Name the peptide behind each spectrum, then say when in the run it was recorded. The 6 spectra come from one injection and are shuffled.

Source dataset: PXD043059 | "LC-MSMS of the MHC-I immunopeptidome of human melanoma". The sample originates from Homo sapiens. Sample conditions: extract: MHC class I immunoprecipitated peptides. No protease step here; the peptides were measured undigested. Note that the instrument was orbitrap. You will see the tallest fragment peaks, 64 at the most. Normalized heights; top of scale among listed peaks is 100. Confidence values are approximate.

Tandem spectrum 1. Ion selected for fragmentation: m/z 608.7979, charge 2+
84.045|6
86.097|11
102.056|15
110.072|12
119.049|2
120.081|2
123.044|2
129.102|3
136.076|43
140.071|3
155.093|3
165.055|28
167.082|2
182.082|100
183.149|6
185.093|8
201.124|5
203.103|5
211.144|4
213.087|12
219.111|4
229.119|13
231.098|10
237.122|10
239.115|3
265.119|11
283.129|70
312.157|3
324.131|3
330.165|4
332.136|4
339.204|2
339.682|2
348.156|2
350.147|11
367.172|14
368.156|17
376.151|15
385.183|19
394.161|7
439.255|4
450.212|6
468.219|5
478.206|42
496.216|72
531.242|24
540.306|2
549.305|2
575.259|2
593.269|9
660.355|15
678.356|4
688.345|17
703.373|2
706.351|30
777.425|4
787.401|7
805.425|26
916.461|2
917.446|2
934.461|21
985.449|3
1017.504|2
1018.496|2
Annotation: y1 at 182.082; y2 at 283.129; b2 at 231.098; b3 at 368.156; b4 at 496.216; b5 at 593.269; b6 at 706.351; b7 at 805.425; b8 at 934.461; y2-H2O at 265.119; y3-H2O at 394.161; y6-H2O at 703.373; b2-H2O at 213.087; b3-H2O at 350.147; b4-H2O at 478.206; b5-H2O at 575.259; b6-H2O at 688.345; b7-H2O at 787.401; b8-H2O at 916.461; b8-NH3 at 917.446; b9-H2O at 1017.504; b9-NH3 at 1018.496; a1 at 102.056; a2 at 203.103; a4 at 468.219; a6 at 678.356; a7 at 777.425; internal PI-CO at 183.149; internal VE-CO at 201.124; internal PI at 211.144; internal VE at 229.119; internal TH at 239.115; internal VET-H2O at 312.157; internal VET at 330.165; internal QPI at 339.204; internal THQ at 367.172; internal PIVE at 439.255; internal PIVET at 540.306; Imm-E-H2O at 84.045; Imm-L/I at 86.097; Imm-H at 110.072; Imm-Y at 136.076
Peptide: ETHQPIVETY (prob. 99%)
Elution time: 50.9 minutes

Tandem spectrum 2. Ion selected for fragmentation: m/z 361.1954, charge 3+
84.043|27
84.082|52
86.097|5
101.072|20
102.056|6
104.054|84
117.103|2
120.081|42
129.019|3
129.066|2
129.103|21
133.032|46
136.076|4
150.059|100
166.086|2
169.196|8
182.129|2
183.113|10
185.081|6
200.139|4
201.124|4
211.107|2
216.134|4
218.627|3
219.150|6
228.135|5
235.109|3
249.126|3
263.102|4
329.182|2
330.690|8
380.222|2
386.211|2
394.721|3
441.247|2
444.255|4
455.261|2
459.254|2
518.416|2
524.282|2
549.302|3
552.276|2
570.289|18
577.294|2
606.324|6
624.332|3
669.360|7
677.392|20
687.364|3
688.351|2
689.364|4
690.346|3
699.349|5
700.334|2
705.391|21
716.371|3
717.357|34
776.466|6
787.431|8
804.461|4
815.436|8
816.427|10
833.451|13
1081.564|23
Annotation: y1 at 150.059; y2 at 249.126; b2 at 216.134; b4 at 459.254; b5 at 606.324; b6 at 705.391; b7 at 833.451; b4-H2O at 441.247; b7-H2O at 815.436; b7-NH3 at 816.427; a6 at 677.392; prec at 1081.564; internal VQ-CO at 200.139; internal VQ at 228.135; internal DF-CO at 235.109; internal DF at 263.102; Imm-Q-NH3 at 84.043; Imm-K-NH3 at 84.082; Imm-Q at 101.072; Imm-M at 104.054; Imm-F at 120.081
Peptide: KSKDFVQVM (prob. 99%)
Elution time: 51.6 minutes

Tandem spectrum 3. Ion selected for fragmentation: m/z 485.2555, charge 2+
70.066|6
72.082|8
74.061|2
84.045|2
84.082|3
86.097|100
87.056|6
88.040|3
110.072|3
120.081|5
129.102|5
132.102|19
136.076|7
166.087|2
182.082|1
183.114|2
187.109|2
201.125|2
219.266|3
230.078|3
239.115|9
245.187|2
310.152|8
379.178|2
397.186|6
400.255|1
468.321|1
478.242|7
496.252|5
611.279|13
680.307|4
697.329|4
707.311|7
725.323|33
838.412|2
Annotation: y1 at 132.102; y2 at 245.187; b2 at 239.115; b3 at 310.152; b4 at 397.186; b5 at 496.252; b6 at 611.279; b7 at 725.323; b8 at 838.412; b4-H2O at 379.178; b5-H2O at 478.242; b7-H2O at 707.311; a1 at 74.061; a7 at 697.329; internal SV at 187.109; internal DN at 230.078; Imm-V at 72.082; Imm-L/I at 86.097; Imm-N at 87.056; Imm-D at 88.040; Imm-H at 110.072
Peptide: THASVDNLL (prob. 95%)
Elution time: 61.3 minutes

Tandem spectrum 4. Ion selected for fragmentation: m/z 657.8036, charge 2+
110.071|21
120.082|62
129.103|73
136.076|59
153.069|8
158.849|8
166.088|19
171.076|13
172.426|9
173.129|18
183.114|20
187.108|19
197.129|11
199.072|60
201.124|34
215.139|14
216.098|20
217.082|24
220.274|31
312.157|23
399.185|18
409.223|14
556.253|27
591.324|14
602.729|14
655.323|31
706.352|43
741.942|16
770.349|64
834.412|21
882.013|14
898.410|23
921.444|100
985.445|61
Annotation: y1 at 166.088; y3 at 409.223; y4 at 556.253; y5 at 655.323; y6 at 770.349; y7 at 898.410; y8 at 985.445; b2 at 217.082; y5-CH4SO at 591.324; y6-CH4SO at 706.352; y7-CH4SO at 834.412; y8-CH4SO at 921.444; b2-H2O at 199.072; b3-H2O at 312.157; b4-H2O at 399.185; internal SL-CO at 173.129; internal SL-H2O at 183.114; internal SL at 201.124; internal SQ at 216.098; Imm-F at 120.082
Peptide: ESLSQDVM(ox)RSF (prob. 99%)
Elution time: 64.9 minutes

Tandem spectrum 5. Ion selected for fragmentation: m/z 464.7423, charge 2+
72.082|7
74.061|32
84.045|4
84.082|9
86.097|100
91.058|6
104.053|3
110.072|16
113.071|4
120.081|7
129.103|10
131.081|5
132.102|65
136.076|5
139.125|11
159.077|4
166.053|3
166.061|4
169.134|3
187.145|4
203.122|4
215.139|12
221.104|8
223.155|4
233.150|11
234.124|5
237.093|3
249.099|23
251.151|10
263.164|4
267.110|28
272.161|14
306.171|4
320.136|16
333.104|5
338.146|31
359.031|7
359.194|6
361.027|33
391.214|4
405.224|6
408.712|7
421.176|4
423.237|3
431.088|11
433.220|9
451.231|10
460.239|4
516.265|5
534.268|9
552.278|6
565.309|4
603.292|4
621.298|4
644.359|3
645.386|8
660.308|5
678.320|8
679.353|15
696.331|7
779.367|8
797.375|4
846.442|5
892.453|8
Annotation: y1 at 132.102; y2 at 233.150; b2 at 267.110; b3 at 338.146; b4 at 451.231; b5 at 552.278; b7 at 696.331; b8 at 797.375; y2-H2O at 215.139; y3-H2O at 272.161; y4-H2O at 359.194; y5-H2O at 460.239; y7-H2O at 644.359; y8-H2O++ at 391.214; b2-H2O at 249.099; b3-H2O at 320.136; b4-H2O at 433.220; b5-H2O at 534.268; b6-H2O at 621.298; b7-H2O at 678.320; b8-H2O at 779.367; a4 at 423.237; internal GT-CO at 131.081; internal GT at 159.077; Imm-T at 74.061; Imm-E-H2O at 84.045; Imm-L/I at 86.097; Imm-H at 110.072
Peptide: EHALTSGTI (prob. 99%)
Elution time: 45.8 minutes

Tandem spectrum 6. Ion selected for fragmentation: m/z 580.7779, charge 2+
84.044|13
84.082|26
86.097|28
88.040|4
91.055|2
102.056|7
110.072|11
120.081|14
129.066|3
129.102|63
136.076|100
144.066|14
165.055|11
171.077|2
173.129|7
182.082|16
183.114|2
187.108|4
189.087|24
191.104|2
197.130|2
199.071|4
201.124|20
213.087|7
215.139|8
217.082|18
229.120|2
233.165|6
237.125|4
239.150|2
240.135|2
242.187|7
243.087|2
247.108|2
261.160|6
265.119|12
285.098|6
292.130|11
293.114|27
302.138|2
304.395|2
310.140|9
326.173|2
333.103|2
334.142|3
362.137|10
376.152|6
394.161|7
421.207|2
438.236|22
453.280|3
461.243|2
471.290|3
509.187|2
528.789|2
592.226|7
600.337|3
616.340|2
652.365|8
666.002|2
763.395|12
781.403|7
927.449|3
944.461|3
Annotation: y1 at 182.082; y2 at 310.140; y3 at 438.236; y5 at 652.365; y6 at 781.403; y7 at 944.461; b2 at 217.082; b4 at 509.187; y2-H2O at 292.130; y2-NH3 at 293.114; y3-NH3 at 421.207; y6-H2O at 763.395; y7-NH3 at 927.449; b2-H2O at 199.071; b3-H2O at 362.137; b5-H2O at 592.226; a1 at 88.040; a2 at 189.087; internal TI-H2O at 197.130; internal TI at 215.139; internal TY-CO at 237.125; internal IK at 242.187; internal TY-H2O at 247.108; internal TY at 265.119; internal TYE-H2O at 376.152; internal TYE at 394.161; internal TIKQ at 471.290; Imm-E-H2O at 84.044; Imm-K-NH3 at 84.082; Imm-L/I at 86.097; Imm-E at 102.056; Imm-Y at 136.076
Peptide: DTYETIKQY (prob. 99%)
Elution time: 51.7 minutes